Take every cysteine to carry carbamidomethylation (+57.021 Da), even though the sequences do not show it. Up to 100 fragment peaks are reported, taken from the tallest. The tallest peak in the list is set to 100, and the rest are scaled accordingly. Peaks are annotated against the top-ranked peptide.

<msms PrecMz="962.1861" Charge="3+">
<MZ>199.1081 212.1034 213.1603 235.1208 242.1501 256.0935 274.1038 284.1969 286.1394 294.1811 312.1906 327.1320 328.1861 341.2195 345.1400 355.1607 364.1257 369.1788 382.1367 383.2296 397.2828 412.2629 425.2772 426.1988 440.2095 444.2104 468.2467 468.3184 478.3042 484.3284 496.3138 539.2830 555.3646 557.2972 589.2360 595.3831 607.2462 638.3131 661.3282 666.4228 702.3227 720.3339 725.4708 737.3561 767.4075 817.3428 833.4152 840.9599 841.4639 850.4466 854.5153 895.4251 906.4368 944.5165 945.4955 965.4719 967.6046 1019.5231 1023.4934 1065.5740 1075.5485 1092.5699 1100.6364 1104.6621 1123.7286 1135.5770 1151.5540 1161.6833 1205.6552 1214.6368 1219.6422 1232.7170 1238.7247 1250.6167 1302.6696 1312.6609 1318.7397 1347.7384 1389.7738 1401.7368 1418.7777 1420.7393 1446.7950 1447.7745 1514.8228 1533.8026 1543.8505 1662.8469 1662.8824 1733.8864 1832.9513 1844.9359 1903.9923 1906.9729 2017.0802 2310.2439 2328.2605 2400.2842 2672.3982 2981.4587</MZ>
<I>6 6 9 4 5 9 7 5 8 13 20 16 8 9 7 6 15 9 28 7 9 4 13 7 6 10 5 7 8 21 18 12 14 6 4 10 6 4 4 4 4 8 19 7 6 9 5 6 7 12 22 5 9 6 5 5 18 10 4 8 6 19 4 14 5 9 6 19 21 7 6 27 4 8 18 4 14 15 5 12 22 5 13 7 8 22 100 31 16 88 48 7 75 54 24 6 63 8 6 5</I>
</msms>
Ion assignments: 484.3284 is y4 | 555.3646 is y5 | 725.4708 is y7 | 854.5153 is y8 | 967.6046 is y9 | 1104.6621 is y10 | 1161.6833 is y11 | 1232.7170 is y12 | 1347.7384 is y13 | 1418.7777 is y14 | 1533.8026 is y15 | 767.4075 is y15^2+ | 1662.8469 is y16 | 1733.8864 is y17 | 1832.9513 is y18 | 1903.9923 is y19 | 2017.0802 is y20 | 1065.5740 is y21^2+ | 2328.2605 is y23 | 2672.3982 is y27 | 213.1603 is b2 | 328.1861 is b3 | 557.2972 is b6 | 1401.7368 is y14-NH3 | 2310.2439 is y23-H2O | 468.2467 is b5-H2O | 539.2830 is b6-H2O | 199.1081 is internal PT | 242.1501 is internal AVA | 256.0935 is internal DGT-H2O | 274.1038 is internal DGT | 284.1969 is internal IAV | 286.1394 is internal LDG | 294.1811 is internal PTL-H2O | 312.1906 is internal PTL | 345.1400 is internal DGTA | 383.2296 is internal APTL | 397.2828 is internal LIAV | 425.2772 is internal PTLI | 496.3138 is internal PTLIA | 595.3831 is internal PTLIAV
Match: VLDGTAPTLIAVAEDADAGHLEGLAPIVR (near certain, 99%)
Mods: none
Theoretical neutral mass: 2883.5342 Da
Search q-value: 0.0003
Species: Streptomyces rimosus
Neutral mass: 2883.536 Da

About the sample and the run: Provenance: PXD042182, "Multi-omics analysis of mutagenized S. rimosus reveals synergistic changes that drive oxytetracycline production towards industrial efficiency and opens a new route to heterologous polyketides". The sample was sourced from Streptomyces rimosus subsp. rimosus. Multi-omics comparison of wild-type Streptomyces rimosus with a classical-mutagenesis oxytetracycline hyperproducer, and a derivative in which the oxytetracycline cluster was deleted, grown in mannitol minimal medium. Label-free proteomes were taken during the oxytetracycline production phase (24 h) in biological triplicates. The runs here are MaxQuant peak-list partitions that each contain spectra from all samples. Sample conditions: material: cells. Digest: trypsin. The measurements were made on Q Exactive HF. The software merged each recognised isotope cluster into one peak at charge 1.